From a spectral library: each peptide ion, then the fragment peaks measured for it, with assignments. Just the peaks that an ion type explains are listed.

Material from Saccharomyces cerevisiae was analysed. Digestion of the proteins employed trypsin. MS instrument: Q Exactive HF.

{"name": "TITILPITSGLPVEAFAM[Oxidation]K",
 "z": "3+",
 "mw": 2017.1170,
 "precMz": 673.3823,
 "MZ": [147.113, 183.149, 187.143, 197.128, 211.143, 215.139, 294.148, 294.180, 298.175, 301.184, 312.191, 316.186, 397.207, 411.260, 429.267, 524.344, 544.272, 583.290, 648.333, 712.331, 747.399, 811.402, 844.454, 908.450],
 "height": [8.8, 35.4, 100.0, 22.6, 22.5, 47.9, 6.8, 9.5, 23.1, 5.8, 5.4, 10.1, 13.0, 21.8, 21.0, 9.9, 9.7, 9.9, 11.8, 20.6, 7.5, 7.0, 42.6, 52.2],
 "assignment": ["y1", "int(LP-CO)", "a2", "b2-H2O", "int(LP)", "b2", "y2", "int(PIT-H2O)", "b3-H2O", "y3-CH4SO", "int(PIT)", "b3", "int(PVEA)", "b4-H2O", "b4", "b5-H2O", "int(PVEAF)", "y5", "y6-CH4SO", "y6", "y7-CH4SO", "y7", "y8-CH4SO", "y8"]}
Match probability: 99%